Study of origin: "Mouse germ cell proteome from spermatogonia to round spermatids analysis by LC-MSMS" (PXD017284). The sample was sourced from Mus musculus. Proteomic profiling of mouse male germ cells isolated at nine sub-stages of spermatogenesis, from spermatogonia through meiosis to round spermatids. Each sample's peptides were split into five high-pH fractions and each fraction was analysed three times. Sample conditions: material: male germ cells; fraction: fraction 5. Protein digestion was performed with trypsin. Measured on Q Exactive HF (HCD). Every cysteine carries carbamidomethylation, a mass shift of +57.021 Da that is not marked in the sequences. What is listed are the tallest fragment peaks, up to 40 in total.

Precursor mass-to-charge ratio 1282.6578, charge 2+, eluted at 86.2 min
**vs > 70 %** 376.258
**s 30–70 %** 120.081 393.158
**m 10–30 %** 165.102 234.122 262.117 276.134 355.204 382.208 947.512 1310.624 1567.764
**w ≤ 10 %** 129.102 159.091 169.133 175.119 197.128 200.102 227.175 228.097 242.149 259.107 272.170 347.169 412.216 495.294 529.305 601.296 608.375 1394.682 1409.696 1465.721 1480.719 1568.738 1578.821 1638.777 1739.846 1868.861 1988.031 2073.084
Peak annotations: y8 947.512; y12 1394.682; y13 1465.721; y14 1578.821; y20 2073.084; b2 262.117; b3 393.158; y1-H2O 129.102; a2 234.122; int GAI 242.149; int AGF 276.134; int PVGGA 382.208; int PFIQD 601.296; F immonium 120.081
Potential peptides:
  NFMVPVGGAIIAGFNEPFIQDISK - strong
Modified residues: none | Molecular formula: C119H182N28O33S | Monoisotopic mass: 2563.3145 Da | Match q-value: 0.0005 | Protein match: O-phosphoseryl-tRNA(Sec) selenium transferase (Sepsecs, Q6P6M7) | Species: Mus musculus | Observed mass: 2563.301 Da